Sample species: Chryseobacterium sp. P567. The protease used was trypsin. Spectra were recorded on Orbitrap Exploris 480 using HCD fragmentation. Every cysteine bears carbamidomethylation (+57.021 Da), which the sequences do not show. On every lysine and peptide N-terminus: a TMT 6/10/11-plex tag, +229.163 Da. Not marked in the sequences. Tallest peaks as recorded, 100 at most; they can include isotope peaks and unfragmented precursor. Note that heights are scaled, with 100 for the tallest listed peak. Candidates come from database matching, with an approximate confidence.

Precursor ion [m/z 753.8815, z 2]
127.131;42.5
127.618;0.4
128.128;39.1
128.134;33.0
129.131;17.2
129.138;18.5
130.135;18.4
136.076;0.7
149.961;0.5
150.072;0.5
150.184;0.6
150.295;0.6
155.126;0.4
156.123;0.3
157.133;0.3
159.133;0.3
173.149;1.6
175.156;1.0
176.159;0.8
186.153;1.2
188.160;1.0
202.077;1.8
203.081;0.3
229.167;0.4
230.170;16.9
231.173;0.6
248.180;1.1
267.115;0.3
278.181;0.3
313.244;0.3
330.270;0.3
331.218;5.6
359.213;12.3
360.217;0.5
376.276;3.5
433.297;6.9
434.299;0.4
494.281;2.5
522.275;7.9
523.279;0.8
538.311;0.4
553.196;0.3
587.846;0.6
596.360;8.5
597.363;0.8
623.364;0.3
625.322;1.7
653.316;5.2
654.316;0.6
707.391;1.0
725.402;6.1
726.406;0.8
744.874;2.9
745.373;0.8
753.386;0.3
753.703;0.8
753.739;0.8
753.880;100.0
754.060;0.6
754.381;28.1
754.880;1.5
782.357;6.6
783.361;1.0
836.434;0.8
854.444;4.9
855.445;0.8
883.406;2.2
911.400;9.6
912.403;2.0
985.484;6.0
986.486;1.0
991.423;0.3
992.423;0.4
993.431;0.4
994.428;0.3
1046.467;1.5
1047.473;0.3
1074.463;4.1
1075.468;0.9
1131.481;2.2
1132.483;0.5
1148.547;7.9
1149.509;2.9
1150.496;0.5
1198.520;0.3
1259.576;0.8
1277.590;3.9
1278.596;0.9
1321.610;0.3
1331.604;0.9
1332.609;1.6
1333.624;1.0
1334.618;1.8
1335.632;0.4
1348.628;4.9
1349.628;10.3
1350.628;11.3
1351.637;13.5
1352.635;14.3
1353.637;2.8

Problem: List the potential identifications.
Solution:
1) EYMEEYGK (99%)

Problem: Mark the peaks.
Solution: 127.131: tag reporter, 128.128: tag reporter, 128.134: tag reporter, 129.131: tag reporter, 129.138: tag reporter, 130.135: tag reporter, 136.076: imm Y, 230.170: cleaved tag, 231.173: cleaved tag 13C, 331.218: a1, 359.213: b1, 360.217: b1 13C, 376.276: y1, 433.297: y2, 434.299: y2 13C, 494.281: a2, 522.275: b2, 523.279: b2 13C, 553.196: internal YMEE, 596.360: y3, 597.363: y3 13C, 625.322: a3, 653.316: b3, 654.316: b3 13C, 707.391: y4-18, 725.402: y4, 726.406: y4 13C, 744.874: precursor-18^2, 745.373: precursor-18^2 13C, 753.880: precursor^2, 754.381: precursor^2 13C, 754.880: precursor^2 13C2, 782.357: b4, 783.361: b4 13C, 836.434: y5-18, 854.444: y5, 855.445: y5 13C, 883.406: a5, 911.400: b5, 912.403: b5 13C, 985.484: y6, 986.486: y6 13C, 1046.467: a6, 1047.473: a6 13C, 1074.463: b6, 1075.468: b6 13C, 1131.481: b7, 1132.483: b7 13C, 1148.547: y7